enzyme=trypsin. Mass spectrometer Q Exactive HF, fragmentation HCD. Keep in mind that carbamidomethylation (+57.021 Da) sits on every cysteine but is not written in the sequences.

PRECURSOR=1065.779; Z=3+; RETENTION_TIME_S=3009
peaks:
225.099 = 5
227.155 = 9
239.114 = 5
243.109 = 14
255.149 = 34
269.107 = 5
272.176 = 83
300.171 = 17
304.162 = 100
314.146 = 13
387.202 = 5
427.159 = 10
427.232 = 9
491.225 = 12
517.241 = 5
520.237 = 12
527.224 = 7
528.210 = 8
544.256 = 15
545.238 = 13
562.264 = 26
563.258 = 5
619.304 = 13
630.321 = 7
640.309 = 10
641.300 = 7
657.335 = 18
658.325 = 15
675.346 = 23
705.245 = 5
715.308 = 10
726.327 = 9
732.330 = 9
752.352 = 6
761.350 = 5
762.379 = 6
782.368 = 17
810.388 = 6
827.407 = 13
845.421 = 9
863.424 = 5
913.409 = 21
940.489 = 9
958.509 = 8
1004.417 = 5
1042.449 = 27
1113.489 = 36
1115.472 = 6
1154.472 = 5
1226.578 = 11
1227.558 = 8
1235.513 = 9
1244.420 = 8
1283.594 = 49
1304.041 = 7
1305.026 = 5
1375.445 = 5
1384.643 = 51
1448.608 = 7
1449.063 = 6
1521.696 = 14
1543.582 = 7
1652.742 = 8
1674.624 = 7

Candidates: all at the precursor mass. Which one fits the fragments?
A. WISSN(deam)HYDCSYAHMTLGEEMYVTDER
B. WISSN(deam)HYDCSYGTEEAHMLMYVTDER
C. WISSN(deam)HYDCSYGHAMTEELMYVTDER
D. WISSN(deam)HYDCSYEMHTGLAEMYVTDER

D

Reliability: very likely
Explained peaks:
internal HT: 239.114
internal MH: 269.107
a2: 272.176
b2: 300.171
y2: 304.162
b3: 387.202
internal SSN(deam)H: 427.159
y4: 520.237
y5: 619.304
b6: 726.327
y13-H2O^2: 752.352
y13^2: 761.350
y6: 782.368
y7: 913.409
b8: 1004.417
y8: 1042.449
y9: 1113.489
y10: 1226.578
y20^2: 1235.513
y11: 1283.594
y21^2: 1304.041
y12: 1384.643
y13: 1521.696
b12: 1543.582
y14: 1652.742
b13: 1674.624